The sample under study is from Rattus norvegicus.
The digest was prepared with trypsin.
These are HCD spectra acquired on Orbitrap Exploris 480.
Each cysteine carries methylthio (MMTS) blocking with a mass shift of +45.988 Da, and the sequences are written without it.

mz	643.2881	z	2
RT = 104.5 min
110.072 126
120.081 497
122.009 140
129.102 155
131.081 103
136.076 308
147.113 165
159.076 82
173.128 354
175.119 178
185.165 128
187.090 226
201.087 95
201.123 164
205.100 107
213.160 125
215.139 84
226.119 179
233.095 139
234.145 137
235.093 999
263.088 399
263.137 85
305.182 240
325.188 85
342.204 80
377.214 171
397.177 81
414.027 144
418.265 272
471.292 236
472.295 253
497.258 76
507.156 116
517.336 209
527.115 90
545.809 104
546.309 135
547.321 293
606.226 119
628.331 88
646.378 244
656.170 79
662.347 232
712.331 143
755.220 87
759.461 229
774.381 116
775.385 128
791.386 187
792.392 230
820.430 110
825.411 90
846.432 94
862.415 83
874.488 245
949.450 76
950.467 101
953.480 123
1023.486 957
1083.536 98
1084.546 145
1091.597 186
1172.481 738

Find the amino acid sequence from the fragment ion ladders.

The precursor has m/z 643.2881 and charge 2+, which gives a neutral mass of 1284.562 Da.

The y series goes from the C-terminus, and its starting value is water plus a proton (19.018):
y1 147.113: +128.095 = K
y2 234.145: +87.032 = S
y3 305.182: +71.037 = A
y4 418.265: +113.083 = L/I
y5 517.336: +99.071 = V
y6 646.378: +129.042 = E
y7 759.461: +113.083 = L/I
y8 874.488: +115.027 = D
y9 1023.486: +148.998 = C(+45.99)
y10 1172.481: +148.995 = C(+45.99)
Mass difference, last y ion to MH+: 113.09 = L/I

b-ion ladder, read starting at the N-terminus, from a single proton (1.007):
b2 263.088: +262.081 = maybe C(+45.99) + L/I, or D + F, or D + M(+15.99), or M + M; order not shown
b4 527.115: +264.027 = maybe C(+45.99) + D; order not shown

For the matched peptide, ICCDLEVLASK, the calculated mass is 1284.559 Da. Note that the steps do not separate L from I.

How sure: secure, 99%
Fragment matches:
129.102 y1-18
147.113 y1
234.145 y2
235.093 a2
263.088 b2
305.182 y3
342.204 internal LEV
414.027 internal CCD
418.265 y4
507.156 internal CDLE
517.336 y5
527.115 b4
646.378 y6
759.461 y7
874.488 y8
1023.486 y9
1172.481 y10